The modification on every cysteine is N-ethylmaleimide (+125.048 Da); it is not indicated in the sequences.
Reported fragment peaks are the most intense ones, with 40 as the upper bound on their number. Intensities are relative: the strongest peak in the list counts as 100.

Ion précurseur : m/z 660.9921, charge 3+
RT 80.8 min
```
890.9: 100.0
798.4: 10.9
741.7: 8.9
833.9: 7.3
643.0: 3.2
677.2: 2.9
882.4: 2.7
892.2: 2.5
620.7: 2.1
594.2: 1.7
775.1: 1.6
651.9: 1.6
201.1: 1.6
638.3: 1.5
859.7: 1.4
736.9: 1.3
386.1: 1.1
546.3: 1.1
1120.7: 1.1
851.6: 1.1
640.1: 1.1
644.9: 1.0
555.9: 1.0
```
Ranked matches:
1) TVNALEIELQAQHCMR (90%)
Mods: only the fixed ones; Calculated mass: 1979.9557 Da; Error: -0.6 ppm; Share of listed intensity explained: 83%; Observed mass: 1979.954 Da; Order not shown by the fragments: T1-V2, E8-R16
Interpreted peaks: y9++ = 620.7; y10++ = 677.2; y11++ = 741.7; y12++ = 798.4; y13++ = 833.9; y14++ = 890.9

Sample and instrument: The proteins had been digested by trypsin. MS instrument: Orbitrap Fusion Lumos | fragmentation: CID. The fragment scans are low resolution (about ±0.5 m/z).